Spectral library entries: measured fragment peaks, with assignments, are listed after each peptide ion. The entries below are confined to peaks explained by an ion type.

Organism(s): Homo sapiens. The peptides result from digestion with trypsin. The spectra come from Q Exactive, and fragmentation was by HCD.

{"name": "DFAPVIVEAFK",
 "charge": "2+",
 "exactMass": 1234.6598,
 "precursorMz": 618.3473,
 "mass_to_charge": [86.10,88.04,102.06,120.08,129.10,147.12,169.14,185.17,197.13,201.12,213.16,229.12,235.11,263.10,310.21,334.14,451.77,494.27,593.34,706.42,805.49,902.55],
 "height": [100,3,5,59,7,8,9,5,10,13,4,7,37,27,4,4,13,5,5,14,7,17],
 "ion": ["imm. L/I","a1","imm. E","imm. F","y1-H2O","y1","int. PV-CO","int. VI-CO","int. PV","int. VE-CO","int. VI","int. VE","a2","b2","int. PVI","b3","y8²⁺","y4","y5","y6","y7","y8"]}
Estimated confidence: high

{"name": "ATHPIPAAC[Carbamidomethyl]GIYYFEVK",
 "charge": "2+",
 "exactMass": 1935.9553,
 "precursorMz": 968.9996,
 "mass_to_charge": [136.08,147.11,246.19,292.14,310.15,348.20,407.21,492.29,520.29,522.30,570.27,685.36,848.42,873.93,874.42,882.95,883.45,960.46,976.48,1018.53,1089.55,1178.56,1249.57,1252.63,1417.67,1627.79],
 "height": [24,11,22,37,94,11,11,25,51,13,13,12,15,11,28,10,12,22,10,9,11,10,9,14,100,65],
 "ion": ["imm. Y","y1","y2","b3-H2O","b3","int. HPI","b4","a5","b5","y4","int. PAAC[Carbamidomethyl]GI","y5","y6","y15-H2O²⁺","y15-NH3²⁺","y15²⁺","y15²⁺+i","prec-NH3²⁺","b10","y8","b11","y9","y10","b12","y12","y14"]}
Estimated confidence: high